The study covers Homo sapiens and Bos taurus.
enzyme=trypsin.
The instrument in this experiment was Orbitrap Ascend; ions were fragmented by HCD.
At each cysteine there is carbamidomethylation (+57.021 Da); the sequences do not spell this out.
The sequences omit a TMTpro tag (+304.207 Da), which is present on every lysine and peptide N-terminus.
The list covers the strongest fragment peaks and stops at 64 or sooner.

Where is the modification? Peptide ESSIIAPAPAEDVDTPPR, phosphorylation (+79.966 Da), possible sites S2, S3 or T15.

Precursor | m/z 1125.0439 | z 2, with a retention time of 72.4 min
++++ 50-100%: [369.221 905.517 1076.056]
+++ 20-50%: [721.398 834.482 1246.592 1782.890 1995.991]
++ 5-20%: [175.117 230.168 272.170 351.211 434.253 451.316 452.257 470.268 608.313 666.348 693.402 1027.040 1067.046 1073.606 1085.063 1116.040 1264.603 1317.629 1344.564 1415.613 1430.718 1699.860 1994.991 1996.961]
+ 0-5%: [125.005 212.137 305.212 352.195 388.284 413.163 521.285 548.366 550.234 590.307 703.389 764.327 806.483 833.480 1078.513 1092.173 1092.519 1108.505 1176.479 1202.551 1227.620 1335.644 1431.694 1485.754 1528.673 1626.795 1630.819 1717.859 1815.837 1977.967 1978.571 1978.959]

Supporting ion data: b4 at 721.398, b5 at 834.482 and b6 at 905.517. Fit: T15, not S3. On the basis of b4 at 721.398, b5 at 834.482 and b6 at 905.517, the site that fits is T15, not S2. The modification is located at T15, i.e. ESSIIAPAPAEDVDT(ph)PPR.

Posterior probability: 99%
Peak labels: 369.221 (y3) | 1076.056 (precursor-H3PO4^2) | 905.517 (b6) | 834.482 (b5) | 721.398 (b4) | 1782.890 (b15-H3PO4) | 1246.592 (y12-H3PO4) | 175.117 (y1) | 452.257 (y4-H3PO4) | 608.313 (b3) | 434.253 (b1) | 1317.629 (y13-H3PO4) | 1073.606 (b8) | 1344.564 (y12) | 666.348 (y6-H3PO4) | 1430.718 (y14-H3PO4) | 693.402 (a4) | 351.211 (y3-H2O) | 1116.040 (precursor-H2O^2) | 272.170 (y2) | 1415.613 (y13) | 1699.860 (b14) | 521.285 (b2) | 1176.479 (y10) | 1078.513 (y10-H3PO4) | 764.327 (y6) | 352.195 (y3-NH3) | 703.389 (b4-H2O) | 413.163 (int. PAED) | 1485.754 (b12) | 1717.859 (y17-H3PO4) | 305.212 (intact tag) | 806.483 (a5) | 590.307 (b3-H2O) | 550.234 (y4) | 1630.819 (y16-H3PO4) | 1815.837 (y17)